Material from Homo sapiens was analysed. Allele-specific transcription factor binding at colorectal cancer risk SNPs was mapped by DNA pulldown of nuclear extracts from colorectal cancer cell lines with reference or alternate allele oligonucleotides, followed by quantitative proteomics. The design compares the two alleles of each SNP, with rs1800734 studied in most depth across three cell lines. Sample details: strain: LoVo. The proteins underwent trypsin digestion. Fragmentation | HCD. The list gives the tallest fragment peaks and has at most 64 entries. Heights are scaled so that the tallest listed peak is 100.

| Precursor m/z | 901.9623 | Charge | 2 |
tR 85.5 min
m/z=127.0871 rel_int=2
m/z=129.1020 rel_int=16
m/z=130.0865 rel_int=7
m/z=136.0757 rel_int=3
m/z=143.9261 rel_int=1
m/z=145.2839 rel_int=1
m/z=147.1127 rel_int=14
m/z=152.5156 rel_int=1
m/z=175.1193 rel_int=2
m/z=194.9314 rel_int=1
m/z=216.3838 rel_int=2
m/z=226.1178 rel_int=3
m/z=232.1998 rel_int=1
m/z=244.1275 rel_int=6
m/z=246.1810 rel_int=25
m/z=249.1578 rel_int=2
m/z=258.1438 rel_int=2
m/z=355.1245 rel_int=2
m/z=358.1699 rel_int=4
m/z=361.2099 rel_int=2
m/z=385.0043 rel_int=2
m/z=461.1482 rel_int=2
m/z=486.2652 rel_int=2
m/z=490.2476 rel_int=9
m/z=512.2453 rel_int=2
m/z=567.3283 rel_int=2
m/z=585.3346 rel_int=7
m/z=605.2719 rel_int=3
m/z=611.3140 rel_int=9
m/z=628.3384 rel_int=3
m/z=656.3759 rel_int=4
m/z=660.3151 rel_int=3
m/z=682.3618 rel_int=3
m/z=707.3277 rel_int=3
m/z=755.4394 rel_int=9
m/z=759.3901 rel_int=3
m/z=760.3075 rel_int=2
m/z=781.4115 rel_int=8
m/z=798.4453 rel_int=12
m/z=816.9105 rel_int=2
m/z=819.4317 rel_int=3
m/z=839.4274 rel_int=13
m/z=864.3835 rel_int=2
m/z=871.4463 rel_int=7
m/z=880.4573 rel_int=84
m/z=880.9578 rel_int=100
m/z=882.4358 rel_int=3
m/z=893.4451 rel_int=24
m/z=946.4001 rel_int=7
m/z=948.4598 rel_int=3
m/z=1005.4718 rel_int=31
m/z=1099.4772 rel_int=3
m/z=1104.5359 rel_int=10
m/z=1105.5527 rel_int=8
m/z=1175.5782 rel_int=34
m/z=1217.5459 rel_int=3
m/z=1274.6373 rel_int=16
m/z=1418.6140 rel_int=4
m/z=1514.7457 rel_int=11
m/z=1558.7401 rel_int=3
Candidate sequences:
#1 (carb)-KDNKVAVGELTDEDVK (likely, 65%)
#2 KDNK(carb)VAVGELTDEDVK (unlikely, 35%)
The peaks do not settle the modification site.
Peak annotations under the best match:
m/z 1175.5782: y11
m/z 1005.4718: y9
m/z 246.1810: y2
m/z 893.4451: prec-NH3^2+
m/z 129.1020: y1-H2O
m/z 1274.6373: y12
m/z 147.1127: y1
m/z 798.4453: b7
m/z 1104.5359: y10
m/z 490.2476: y4
m/z 611.3140: b5-NH3
m/z 781.4115: b7-NH3
m/z 130.0865: y1-NH3
m/z 358.1699: int DNK
m/z 628.3384: b5
m/z 948.4598: y8
m/z 605.2719: y5
m/z 682.3618: b6-NH3
m/z 512.2453: b4-NH3
m/z 361.2099: y3
m/z 461.1482: int TDED